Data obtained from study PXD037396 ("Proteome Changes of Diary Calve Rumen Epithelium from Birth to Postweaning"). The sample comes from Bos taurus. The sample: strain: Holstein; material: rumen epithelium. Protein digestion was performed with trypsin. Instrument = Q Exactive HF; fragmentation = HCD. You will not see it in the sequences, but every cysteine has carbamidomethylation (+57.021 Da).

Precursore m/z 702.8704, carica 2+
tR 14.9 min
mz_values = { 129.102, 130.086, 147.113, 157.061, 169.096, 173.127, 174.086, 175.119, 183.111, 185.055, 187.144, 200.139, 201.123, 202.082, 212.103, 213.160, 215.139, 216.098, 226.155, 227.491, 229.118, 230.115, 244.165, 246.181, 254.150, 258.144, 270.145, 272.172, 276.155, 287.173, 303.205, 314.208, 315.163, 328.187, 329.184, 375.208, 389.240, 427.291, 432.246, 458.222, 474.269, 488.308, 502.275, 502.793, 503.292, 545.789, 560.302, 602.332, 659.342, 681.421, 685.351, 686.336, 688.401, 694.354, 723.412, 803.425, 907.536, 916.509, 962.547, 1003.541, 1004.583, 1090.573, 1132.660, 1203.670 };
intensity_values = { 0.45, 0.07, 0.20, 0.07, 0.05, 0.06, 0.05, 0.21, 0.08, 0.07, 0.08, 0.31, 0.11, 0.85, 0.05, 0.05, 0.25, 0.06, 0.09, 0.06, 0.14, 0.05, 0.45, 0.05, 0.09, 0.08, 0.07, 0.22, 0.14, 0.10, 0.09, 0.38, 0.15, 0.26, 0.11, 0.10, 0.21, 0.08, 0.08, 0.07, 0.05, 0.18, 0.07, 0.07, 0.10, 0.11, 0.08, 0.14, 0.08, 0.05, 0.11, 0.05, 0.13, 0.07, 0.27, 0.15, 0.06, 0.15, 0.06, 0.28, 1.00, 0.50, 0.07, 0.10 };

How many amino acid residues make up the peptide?
Its length is 13 residues.

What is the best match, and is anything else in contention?
SNLSSLDKQEGVK
Estimated probability: 99%
Could also be: n/a

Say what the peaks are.
mz,ion
129.102,y1-H2O+
130.086,y1-NH3+
147.113,y1+
174.086,a2+
185.055,b2-NH3+
202.082,b2+
246.181,y2+
287.173,a3+
303.205,y3+
315.163,b3+
432.246,y4+
502.275,y9++
545.789,y10++
560.302,y5+
602.332,y11++
688.401,y6+
694.354,precursor-NH3++
803.425,y7+
916.509,y8+
1003.541,y9+
1090.573,y10+
1203.670,y11+

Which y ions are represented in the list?
y1, y2, y3, y4, y5, y6, y7, y8, y9, y10 and y11.

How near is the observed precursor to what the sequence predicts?
Theoretical m/z 702.8701; mass error +0.4 ppm.